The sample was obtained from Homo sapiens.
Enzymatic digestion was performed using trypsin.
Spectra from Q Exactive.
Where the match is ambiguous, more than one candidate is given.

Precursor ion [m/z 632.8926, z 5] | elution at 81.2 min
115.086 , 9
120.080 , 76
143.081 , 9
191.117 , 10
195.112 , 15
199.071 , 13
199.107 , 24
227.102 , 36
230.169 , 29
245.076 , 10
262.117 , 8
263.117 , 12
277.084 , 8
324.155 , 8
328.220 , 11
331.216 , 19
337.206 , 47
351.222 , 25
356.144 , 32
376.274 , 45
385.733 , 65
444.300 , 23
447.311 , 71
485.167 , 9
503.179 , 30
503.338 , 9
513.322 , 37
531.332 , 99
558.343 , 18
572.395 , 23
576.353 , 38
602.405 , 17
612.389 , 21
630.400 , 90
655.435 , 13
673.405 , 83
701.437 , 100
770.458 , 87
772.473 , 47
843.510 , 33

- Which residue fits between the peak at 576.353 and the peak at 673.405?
  Difference 97.052, in line with proline (P) (residue mass 97.053).

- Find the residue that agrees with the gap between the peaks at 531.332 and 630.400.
  Gap of 99.068 observed, consistent with residue mass 99.068 for valine (V).

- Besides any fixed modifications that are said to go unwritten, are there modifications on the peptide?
  Yes, record a TMT 6/10/11-plex tag on the N-terminus, phosphorylation on S14, oxidation on M19 and a TMT 6/10/11-plex tag on K24.

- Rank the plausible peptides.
  [+229.1629]-TLSVAAAFNEDEDS[+79.9663]EPEEM[+15.9949]PPEAK[+229.1629] (prob. 0.99)

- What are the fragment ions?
  b5	701.437
b3	531.332
b4	630.400
y5	770.458
y4	673.405
imm. F	120.080
y2	447.311
y5^2+	385.733
y4^2+	337.206
b6	772.473
y1	376.274
y3	576.353
b3-18	513.322
int EP	227.102
b7	843.510
int EPE	356.144
int PEEM[+15.9949]	503.179
cleaved tag	230.169
int EP-28	199.107
b2	444.300
b4-18	612.389
b1	331.216
y3-18	558.343
a4	602.405
int PP	195.112
int ED	245.076
int AA	143.081
a3	503.338
int AA-28	115.086
int EM[+15.9949]	277.084
int FN	262.117
int PPE	324.155

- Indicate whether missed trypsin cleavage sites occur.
  Missed sites: 0.

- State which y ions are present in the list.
  y1, y2, y3, y4 and y5.

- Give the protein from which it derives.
  PEST proteolytic signal-containing nuclear protein (PCNP, Q8WW12), residues 106 to 129.

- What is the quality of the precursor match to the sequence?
  That is an error of +0.6 ppm, since the calculated m/z is 632.8923.